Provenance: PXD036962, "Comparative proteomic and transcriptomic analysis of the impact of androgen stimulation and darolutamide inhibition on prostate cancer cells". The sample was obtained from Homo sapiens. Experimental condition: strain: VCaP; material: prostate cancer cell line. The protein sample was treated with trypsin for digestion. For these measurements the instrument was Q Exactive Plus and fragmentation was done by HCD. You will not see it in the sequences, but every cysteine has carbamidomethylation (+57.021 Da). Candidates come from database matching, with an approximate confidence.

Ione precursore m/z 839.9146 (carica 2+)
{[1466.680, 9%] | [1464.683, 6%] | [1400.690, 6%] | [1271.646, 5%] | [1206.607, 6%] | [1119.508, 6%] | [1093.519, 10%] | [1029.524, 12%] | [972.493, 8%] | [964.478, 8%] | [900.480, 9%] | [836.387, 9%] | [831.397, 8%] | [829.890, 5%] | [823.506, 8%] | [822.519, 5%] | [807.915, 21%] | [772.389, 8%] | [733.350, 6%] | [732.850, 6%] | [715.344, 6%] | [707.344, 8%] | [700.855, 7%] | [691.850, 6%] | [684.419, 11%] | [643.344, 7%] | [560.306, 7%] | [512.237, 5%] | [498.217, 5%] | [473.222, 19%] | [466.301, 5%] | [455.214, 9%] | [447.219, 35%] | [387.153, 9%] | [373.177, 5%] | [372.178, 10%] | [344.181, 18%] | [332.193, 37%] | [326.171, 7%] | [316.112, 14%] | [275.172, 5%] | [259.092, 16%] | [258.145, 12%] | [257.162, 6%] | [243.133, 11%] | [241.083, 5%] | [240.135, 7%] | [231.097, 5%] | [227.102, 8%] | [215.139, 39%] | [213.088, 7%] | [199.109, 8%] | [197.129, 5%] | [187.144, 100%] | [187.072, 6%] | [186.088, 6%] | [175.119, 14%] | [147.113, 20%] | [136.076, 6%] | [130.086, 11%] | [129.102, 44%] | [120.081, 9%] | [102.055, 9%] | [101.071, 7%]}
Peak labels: 101.071 immonium Q | 102.055 immonium E | 129.102 y1-H2O | 130.086 y1-NH3 | 147.113 y1 | 186.088 int. GQ | 187.144 a2 | 197.129 b2-H2O | 215.139 b2 | 231.097 int. EE-CO | 241.083 int. EE-H2O | 243.133 int. IE | 257.162 y2-H2O | 258.145 y2-NH3 | 259.092 int. EE | 275.172 y2 | 326.171 b3-H2O | 332.193 y3 | 344.181 b3 | 372.178 int. IEE | 447.219 y4 | 455.214 b4-H2O | 473.222 b4 | 560.306 y5 | 643.344 y6-CH4SO | 707.344 y6 | 715.344 b6 | 732.850 y12(2+) | 733.350 y12(2+)+i | 807.915 precursor-CH4SO(2+) | 831.397 precursor-NH3(2+) | 836.387 y7 | 900.480 y8-CH4SO | 964.478 y8 | 972.493 b8 | 1029.524 y9-CH4SO | 1093.519 y9 | 1119.508 b9 | 1206.607 y10 | 1271.646 y11-CH4SO | 1400.690 y12-CH4SO | 1464.683 y12
Ranked matches:
  TIEELEKEM(+15.99)LN(+0.98)GQK	99%
Monoisotopic mass: 1677.8131 Da
Matched intensity: 78%
Organism: Homo sapiens
Stretches of unproven order: T1-I2